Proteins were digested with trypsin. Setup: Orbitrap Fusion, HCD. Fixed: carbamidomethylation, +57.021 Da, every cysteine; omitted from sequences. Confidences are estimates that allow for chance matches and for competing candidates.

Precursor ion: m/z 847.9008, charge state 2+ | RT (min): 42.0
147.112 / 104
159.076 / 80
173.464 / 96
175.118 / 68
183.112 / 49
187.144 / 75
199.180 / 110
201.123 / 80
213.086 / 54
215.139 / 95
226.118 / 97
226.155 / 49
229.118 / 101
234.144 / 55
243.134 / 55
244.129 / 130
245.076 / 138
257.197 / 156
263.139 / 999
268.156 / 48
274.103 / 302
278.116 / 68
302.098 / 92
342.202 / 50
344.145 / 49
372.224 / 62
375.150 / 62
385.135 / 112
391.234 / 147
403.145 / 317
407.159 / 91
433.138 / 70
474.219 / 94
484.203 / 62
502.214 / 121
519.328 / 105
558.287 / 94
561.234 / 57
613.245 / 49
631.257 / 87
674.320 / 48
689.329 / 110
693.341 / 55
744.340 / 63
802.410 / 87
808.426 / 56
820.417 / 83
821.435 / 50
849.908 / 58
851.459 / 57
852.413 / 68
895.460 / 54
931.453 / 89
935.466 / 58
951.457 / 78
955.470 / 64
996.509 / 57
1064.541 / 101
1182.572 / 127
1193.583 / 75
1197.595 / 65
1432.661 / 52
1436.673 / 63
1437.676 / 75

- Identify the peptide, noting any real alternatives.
  TGDEVELMADDKKPF - confident

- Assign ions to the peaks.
  159.076  b2
201.123  EV-CO internal
215.139  EL-CO internal
226.155  KP internal
229.118  EV internal
243.134  EL internal
244.129  DK internal
245.076  DE internal
257.197  KK internal
263.139  y2
274.103  b3
302.098  GDE internal
342.202  VEL internal
344.145  DEV internal
372.224  DKK internal
375.150  a4
385.135  b4-H2O
391.234  y3
403.145  b4
433.138  MADD internal
474.219  a5
484.203  b5-H2O
502.214  b5
519.328  y4
613.245  b6-H2O
631.257  b6
744.340  b7
802.410  y7-H2O
820.417  y7
951.457  y8
1064.541  y9
1193.583  y10
1432.661  b13

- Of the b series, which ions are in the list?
  b2, b3, b4, b5, b6, b7 and b13.

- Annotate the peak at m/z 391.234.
  m/z: 391.234 | Ion: y3 | Description: the last 3 residues (KPF), charge 1+